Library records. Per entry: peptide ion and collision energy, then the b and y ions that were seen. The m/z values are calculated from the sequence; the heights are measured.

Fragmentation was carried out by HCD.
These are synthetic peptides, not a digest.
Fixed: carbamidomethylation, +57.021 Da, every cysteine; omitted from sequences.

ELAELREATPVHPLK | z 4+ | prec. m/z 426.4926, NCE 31
147.113	350	y1
179.128	30	y3++
243.134	50	b2
247.658	210	y4++
260.197	130	y2
297.192	20	y5++
314.171	20	b3
345.719	719	y6++
357.250	999	y3
383.224	90	y10+++
396.242	60	y7++
420.919	300	y11+++
463.933	100	y12+++
487.612	150	y13+++
494.309	430	y4
525.307	30	y14+++
574.333	60	y10++
593.377	180	y5
630.875	240	y11++
690.430	979	y6
695.396	170	y12++
730.915	60	y13++
791.477	40	y7
862.515	20	y8

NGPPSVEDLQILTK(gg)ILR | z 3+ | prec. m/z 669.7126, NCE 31
172.072	140	b2
175.119	170	y1
269.124	270	b3
288.203	150	y2
372.740	140	y5++
401.287	160	y3
429.282	180	y6++
485.824	100	y7++
643.425	280	y4
728.430	120	y11++
744.473	709	y5
796.347	110	b8
821.480	90	y13++
857.557	799	y6
870.007	999	y14++
909.431	60	b9
918.533	460	y15++
947.044	50	y16++
970.641	450	y7
1037.490	90	b10
1098.699	190	y8

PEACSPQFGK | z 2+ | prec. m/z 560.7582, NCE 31
147.113	130	y1
204.134	260	y2
227.103	739	b2
298.140	300	b3
351.203	270	y3
458.170	80	b4
545.202	100	b5
576.314	430	y5
663.346	280	y6
770.314	100	b7
823.377	300	y7
894.414	999	y8
917.382	40	b8
1023.456	490	y9

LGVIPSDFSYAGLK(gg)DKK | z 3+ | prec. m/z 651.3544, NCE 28
171.113	40	b2
270.181	250	b3
275.208	40	y2
383.265	30	b4
390.235	10	y3
632.373	20	y4
635.843	20	y10++
693.357	30	y11++
736.873	50	y12++
785.399	999	y13++
802.478	50	y6
841.941	180	y14++
873.515	40	y7
891.475	20	y15++
919.986	70	y16++
1036.579	20	y8
1123.611	40	y9
1270.679	20	y10
1472.738	10	y12
1569.791	10	y13

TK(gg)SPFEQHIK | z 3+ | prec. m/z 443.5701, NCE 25
147.113	450	y1
260.197	270	y2
263.161	130	y4++
344.193	230	b2
397.256	220	y3
401.216	100	y6++
431.225	390	b3
449.743	400	y7++
493.259	999	y8++
525.314	430	y4
528.278	180	b4
535.257	180	b8++
591.799	150	b9++
614.328	170	y9++
654.357	889	y5
675.346	340	b5
801.425	320	y6
898.478	300	y7
932.447	100	b7
985.510	220	y8

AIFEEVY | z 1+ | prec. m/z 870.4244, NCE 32
182.081	450	y1
185.128	959	b2
281.150	280	y2
332.197	999	b3
410.192	50	y3
461.239	919	b4
590.282	609	b5
689.350	50	b6

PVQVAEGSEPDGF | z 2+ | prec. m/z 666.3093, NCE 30
166.086	250	y1
223.108	160	y2
325.187	390	b3
338.135	80	y3
424.255	250	b4
435.187	999	y4
495.293	130	b5
624.335	140	b6
768.389	90	b8
897.431	140	b9

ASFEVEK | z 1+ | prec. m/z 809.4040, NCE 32
147.113	240	y1
159.076	30	b2
276.155	400	y2
306.145	160	b3
375.224	500	y3
435.187	999	b4
504.266	210	y4
534.256	200	b5
651.335	160	y5
663.298	30	b6
738.367	80	y6

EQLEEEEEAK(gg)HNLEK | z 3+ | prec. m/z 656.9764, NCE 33
147.113	330	y1
258.108	390	b2
276.155	280	y2
320.674	10	y5++
371.193	50	b3
389.239	160	y3
441.743	60	y6++
477.262	130	y7++
503.282	310	y4
541.783	120	y8++
606.304	270	y9++
640.341	599	y5
670.826	440	y10++
735.347	849	y11++
799.868	999	y12++
847.387	80	b13++
856.410	819	y13++
882.479	280	y6
920.440	20	y14++
953.516	350	y7
1082.559	240	y8
1211.601	180	y9
1340.644	110	y10
1469.687	50	y11

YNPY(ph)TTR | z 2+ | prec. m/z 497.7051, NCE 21
278.114	430	b2
359.152	999	y5++
416.173	70	y6++
620.244	20	y4
717.297	899	y5
831.340	20	y6

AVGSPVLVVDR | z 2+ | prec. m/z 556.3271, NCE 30
171.113	450	b2
175.119	110	y1
228.134	160	b3
290.146	30	y2
315.166	180	b4
389.214	110	y3
399.248	430	y7++
412.219	20	b5
442.764	40	y8++
488.283	150	y4
511.287	20	b6
601.367	260	y5
624.372	20	b7
700.435	90	y6
797.488	999	y7
884.520	80	y8
941.541	819	y9